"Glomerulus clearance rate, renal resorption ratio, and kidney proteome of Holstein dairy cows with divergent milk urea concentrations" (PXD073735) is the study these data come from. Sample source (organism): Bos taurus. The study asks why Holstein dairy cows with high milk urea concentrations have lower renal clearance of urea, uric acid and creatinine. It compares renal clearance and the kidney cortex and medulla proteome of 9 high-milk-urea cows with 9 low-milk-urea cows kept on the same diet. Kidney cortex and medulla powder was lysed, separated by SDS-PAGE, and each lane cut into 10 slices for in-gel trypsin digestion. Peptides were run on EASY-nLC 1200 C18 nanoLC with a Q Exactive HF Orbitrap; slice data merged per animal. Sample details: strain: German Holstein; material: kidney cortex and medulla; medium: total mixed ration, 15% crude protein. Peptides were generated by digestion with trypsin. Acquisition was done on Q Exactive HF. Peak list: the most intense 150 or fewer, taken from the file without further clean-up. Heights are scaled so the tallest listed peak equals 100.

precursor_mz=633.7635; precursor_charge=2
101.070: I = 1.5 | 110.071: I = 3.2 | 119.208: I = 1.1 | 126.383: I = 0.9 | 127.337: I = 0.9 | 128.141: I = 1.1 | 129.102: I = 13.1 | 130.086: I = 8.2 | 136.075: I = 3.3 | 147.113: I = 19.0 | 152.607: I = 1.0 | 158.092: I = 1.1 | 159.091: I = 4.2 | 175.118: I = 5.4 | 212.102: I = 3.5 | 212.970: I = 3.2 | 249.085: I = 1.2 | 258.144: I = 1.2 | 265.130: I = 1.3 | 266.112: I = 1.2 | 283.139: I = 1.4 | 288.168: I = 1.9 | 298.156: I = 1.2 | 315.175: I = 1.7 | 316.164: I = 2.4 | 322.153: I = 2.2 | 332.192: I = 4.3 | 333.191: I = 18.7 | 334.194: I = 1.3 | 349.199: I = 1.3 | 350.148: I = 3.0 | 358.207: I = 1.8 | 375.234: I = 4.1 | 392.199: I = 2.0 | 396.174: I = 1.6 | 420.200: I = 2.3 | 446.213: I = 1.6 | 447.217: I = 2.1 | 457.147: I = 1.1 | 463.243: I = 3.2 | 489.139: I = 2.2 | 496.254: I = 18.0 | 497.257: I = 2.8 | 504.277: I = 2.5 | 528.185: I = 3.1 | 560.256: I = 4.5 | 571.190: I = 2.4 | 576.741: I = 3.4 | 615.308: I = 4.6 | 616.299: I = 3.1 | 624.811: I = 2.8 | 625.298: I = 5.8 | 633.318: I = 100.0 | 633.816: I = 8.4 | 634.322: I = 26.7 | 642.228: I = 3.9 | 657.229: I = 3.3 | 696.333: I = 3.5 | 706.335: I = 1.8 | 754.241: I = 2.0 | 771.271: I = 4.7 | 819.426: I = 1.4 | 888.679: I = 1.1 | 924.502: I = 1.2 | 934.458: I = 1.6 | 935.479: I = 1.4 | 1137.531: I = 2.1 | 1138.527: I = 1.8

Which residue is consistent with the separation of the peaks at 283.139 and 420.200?
The observed gap, 137.061, agrees with the residue mass of histidine (H), 137.059.

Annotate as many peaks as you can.
y1 +K = 147.113, y2 +W = 333.191, y3 +Y = 496.254, y4 +E = 625.298, y5 +A = 696.333, y9(2+) = 576.741, b2 +NP = 212.102, b3 +A = 283.139, b4 +H = 420.200, b5 +C[+47.9847] = 571.190, b6 +A = 642.228, b7 +E = 771.271, y1-H2O = 129.102, y1-NH3 = 130.086, y2-NH3 = 316.164, b3-H2O = 265.130, b3-NH3 = 266.112, b7-NH3 = 754.241, int. YW-CO = 322.153, int. YW = 350.148, int. PAHC[+47.9847] = 457.147, int. HC[+47.9847]AE = 489.139, int. PAHC[+47.9847]A = 528.185, int. PAHC[+47.9847]AE = 657.229, Imm-H = 110.071, Imm-Y = 136.075, Imm-W = 159.091, y2 M+1 = 334.194, y3 M+1 = 497.257

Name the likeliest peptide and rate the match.
NPAHC[+47.9847]AEYWK
P(correct): 90%

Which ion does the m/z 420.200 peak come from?
Ion b4 is the peak at m/z 420.200: the first 4 residues (NPAH), charge 1+.

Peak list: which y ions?
y1, y2, y3, y4, y5 and y9.